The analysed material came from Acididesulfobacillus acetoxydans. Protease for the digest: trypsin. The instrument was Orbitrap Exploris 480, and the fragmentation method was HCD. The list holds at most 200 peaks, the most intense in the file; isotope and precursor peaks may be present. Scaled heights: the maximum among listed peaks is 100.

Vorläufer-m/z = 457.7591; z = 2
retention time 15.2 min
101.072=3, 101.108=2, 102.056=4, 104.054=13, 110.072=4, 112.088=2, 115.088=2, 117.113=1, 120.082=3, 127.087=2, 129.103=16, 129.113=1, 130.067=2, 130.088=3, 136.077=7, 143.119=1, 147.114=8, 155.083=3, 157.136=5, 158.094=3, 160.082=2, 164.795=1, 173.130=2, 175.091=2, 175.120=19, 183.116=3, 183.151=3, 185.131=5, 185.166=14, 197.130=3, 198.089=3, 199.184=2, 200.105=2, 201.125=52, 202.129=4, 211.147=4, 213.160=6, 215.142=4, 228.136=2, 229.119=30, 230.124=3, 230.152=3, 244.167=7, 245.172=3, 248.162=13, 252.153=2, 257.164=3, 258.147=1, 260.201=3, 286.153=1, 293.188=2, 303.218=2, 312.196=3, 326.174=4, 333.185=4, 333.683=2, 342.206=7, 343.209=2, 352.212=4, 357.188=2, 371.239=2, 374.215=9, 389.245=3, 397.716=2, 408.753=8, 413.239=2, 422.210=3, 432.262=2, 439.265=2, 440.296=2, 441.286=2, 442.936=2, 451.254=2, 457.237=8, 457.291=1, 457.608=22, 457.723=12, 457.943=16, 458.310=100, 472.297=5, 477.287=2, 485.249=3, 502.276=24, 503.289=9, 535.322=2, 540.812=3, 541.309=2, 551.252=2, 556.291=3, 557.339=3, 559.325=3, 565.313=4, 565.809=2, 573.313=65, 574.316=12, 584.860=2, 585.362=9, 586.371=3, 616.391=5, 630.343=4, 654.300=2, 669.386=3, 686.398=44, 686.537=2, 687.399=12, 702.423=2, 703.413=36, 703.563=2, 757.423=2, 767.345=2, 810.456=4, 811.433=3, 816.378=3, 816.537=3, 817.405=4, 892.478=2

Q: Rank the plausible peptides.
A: DLLAQAQR
Confidence: secure
Lower-ranked matches: none

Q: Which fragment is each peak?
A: 101.072: imm(Q); 112.088: imm(R-NH3); 129.113: imm(R); 157.136: internal LA-CO; 158.094: y1-NH3; 175.120: y1; 185.131: internal LA; 200.105: internal AQ; 201.125: a2; 202.129: a2+i; 229.119: b2; 230.124: b2+i; 286.153: y2-NH3; 342.206: b3; 343.209: b3+i; 357.188: y3-NH3; 374.215: y3; 413.239: b4; 485.249: y4-NH3; 502.276: y4; 556.291: y5-NH3; 573.313: y5; 574.316: y5+i; 686.398: y6; 687.399: y6+i

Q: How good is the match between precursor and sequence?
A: Expected m/z 457.7563; deviation +6.0 ppm.

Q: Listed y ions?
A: y1, y3, y4, y5 and y6.

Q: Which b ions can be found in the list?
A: b2, b3 and b4.